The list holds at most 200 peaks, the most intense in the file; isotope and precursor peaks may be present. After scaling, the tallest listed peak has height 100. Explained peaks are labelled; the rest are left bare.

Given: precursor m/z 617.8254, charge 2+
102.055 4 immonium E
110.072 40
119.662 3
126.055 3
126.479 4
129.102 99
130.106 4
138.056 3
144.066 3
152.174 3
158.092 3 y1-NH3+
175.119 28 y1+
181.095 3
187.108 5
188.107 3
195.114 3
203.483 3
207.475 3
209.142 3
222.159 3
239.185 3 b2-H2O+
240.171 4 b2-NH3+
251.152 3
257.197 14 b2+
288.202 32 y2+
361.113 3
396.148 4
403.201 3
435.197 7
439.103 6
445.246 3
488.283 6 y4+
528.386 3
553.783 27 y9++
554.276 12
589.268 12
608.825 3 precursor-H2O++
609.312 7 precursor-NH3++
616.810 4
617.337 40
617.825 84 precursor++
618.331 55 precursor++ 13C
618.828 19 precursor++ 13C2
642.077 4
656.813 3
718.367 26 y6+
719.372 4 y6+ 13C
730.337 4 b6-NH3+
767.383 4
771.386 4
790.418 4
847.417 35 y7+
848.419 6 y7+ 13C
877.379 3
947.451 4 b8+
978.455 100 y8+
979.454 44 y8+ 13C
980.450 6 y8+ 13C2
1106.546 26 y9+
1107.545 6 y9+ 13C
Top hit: KKMETEAELR
Confidence: near certain
Lower-ranked matches: none
Modifications: none; Elemental formula: C51H91N15O18S; Calculated mass: 1233.6387 Da; Error: -2.0 ppm; Protein match: Cilia- and flagella-associated protein 45 (CFAP45, Q9UL16); Residues: 412-421; Protein's organism: Homo sapiens; Measured neutral mass: 1233.636 Da

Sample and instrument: The sample analysed here came from Homo sapiens. The sample: material: ejaculated spermatozoa. Proteolysis was carried out with trypsin. These are HCD spectra.